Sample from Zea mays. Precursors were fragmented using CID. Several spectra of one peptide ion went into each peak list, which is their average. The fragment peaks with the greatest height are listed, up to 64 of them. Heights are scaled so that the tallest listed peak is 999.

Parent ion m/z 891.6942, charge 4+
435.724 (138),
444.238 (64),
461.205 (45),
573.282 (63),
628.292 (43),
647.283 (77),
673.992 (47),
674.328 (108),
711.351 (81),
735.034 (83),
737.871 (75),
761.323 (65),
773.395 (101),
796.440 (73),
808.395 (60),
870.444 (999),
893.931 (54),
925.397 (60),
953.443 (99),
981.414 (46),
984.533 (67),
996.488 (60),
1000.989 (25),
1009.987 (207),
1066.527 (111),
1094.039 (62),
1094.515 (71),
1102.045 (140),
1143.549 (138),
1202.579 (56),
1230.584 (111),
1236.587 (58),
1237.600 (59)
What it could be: {"FGQQWNYGLEAGSKPELLIAMSC(+57.02)LPVTEAEPK": 0.99}
PTMs: carbamidomethylation on C23 | Chemical formula: C160H247N39O49S2 | Matched intensity: 73%
Fragment assignments: y(4) (444.24), y(5) (573.28), y(6) (674.33), y(7) (773.40), y(8) (870.44), y(8)^2 (435.72), y(10) (1143.55), y(11) (1230.58), b(4) (461.21), b(5) (647.28), b(6) (761.32), b(8) (981.41), b(17)^2 (953.44), b(18)^2 (1009.99), b(19)^2 (1066.53), b(20)^2 (1102.05), b(18)-H2O^2 (1000.99), b(22)-NH3^2 (1202.58)